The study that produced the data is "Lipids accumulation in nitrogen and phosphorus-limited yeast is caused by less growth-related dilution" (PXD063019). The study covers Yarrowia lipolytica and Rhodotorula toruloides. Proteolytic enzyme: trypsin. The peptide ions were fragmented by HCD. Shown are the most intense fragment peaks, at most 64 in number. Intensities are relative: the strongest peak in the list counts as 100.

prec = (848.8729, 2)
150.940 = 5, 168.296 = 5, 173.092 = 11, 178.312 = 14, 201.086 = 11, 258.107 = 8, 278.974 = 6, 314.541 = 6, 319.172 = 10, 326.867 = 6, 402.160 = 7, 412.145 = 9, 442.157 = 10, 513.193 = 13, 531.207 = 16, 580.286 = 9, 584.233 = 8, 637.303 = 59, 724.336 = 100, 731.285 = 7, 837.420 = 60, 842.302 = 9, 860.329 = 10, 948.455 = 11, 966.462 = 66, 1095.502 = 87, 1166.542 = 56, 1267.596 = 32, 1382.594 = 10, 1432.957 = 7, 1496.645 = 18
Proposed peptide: AEGGDTAEELSGGGFGSR
Confidence: 0.99
Modifications: none | Monoisotopic mass: 1695.7336 Da | Error: -1.4 ppm | Bonds covered: 11 of 17 | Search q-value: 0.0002 | Source protein: Uncharacterized protein (AAT19DRAFT_12483, A0A2T0AGF1) | Protein positions: 133-150 | Protein's organism: Rhodotorula toruloides | Observed mass: 1695.731 Da | Order not shown by the fragments: A1-E2, G4-D5, G13-F15, G16-R18
Interpreted peaks: a2 (173.092), b2 (201.086), b3 (258.107), y3 (319.172), b5-18 (412.145), b6-18 (513.193), b6 (531.207), y6 (580.286), b7-18 (584.233), y7 (637.303), y8 (724.336), b8 (731.285), y9 (837.420), b9-18 (842.302), b9 (860.329), y10-18 (948.455), y10 (966.462), y11 (1095.502), y12 (1166.542), y13 (1267.596), y16 (1496.645)